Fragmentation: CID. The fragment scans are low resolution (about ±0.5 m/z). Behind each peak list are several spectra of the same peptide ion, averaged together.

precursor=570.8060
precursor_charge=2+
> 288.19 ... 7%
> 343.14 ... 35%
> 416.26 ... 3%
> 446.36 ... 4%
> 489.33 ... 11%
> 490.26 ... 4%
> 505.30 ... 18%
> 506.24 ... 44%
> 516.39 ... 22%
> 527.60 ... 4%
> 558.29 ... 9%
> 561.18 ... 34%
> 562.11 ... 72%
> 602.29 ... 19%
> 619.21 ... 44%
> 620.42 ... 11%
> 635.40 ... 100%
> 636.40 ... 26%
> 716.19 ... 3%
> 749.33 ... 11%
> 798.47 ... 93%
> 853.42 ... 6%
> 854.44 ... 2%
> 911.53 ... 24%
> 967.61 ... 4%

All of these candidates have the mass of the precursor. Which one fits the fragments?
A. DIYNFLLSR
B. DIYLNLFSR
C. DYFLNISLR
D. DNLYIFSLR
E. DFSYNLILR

D, i.e. DNLYIFSLR.

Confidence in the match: very strong, 99%
Peak identities: 635.40 = y5; 798.47 = y6; 562.11 = parent-H2O 2+; 619.21 = b5; 506.24 = b4; 343.14 = b3; 636.40 = y5 M+1; 911.53 = y7; 602.29 = b5-NH3; 505.30 = y4-NH3; 489.33 = b4-NH3; 749.33 = b6-NH3; 288.19 = y2; 853.42 = b7; 490.26 = b4-NH3 M+1; 854.44 = b7 M+1